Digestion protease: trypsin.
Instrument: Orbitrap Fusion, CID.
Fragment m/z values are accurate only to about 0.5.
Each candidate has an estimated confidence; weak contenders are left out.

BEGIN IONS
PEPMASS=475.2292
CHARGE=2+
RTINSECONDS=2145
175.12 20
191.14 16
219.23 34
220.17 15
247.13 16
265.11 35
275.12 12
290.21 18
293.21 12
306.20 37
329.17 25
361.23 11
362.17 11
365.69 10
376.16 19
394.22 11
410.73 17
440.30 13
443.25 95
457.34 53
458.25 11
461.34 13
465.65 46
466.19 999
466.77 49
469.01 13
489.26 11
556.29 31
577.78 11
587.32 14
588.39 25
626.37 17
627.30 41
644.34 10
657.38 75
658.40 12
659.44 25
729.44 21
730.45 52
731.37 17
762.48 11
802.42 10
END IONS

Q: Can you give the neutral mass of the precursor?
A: First m/z − 1.00728, then × 2: 948.444 Da.

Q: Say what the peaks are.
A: 306.20 [y2 +MR] | 443.25 [y3 +H] | 556.29 [y4 +I] | 657.38 [y5 +T] | 329.17 [y5^2] | 627.30 [b5-17] | 265.11 [a2] | 466.19 [precursor-18^2] | 658.40 [y5+i]

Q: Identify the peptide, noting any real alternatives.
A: EYTIHMR
Probability: 0.99
Other candidates: n/a

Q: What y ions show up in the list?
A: y2, y3, y4 and y5.

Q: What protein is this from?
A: 60S ribosomal protein L31 (AB1Y20_016832, A0AB34I946), residues 20 to 26.